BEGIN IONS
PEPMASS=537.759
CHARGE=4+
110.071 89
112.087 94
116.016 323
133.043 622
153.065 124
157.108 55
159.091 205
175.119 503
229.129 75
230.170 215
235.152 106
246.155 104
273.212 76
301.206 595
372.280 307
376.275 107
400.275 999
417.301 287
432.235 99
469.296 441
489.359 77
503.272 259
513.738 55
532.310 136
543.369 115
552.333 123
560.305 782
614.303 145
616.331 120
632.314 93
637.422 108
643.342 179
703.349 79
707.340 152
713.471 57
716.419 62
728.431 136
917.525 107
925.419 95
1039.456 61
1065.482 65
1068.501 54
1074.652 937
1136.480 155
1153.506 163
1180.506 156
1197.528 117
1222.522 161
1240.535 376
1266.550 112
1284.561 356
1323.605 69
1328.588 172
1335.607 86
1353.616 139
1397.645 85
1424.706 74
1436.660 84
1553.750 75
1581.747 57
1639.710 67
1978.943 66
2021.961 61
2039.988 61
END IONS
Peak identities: none made
Best hit: none found

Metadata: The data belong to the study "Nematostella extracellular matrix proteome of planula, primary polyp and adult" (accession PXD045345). Sampled organism(s): Nematostella vectensis. Experimental condition: material: decellularized mesoglea (extracellular matrix). Protein digestion was performed with trypsin. Instrument = Q Exactive.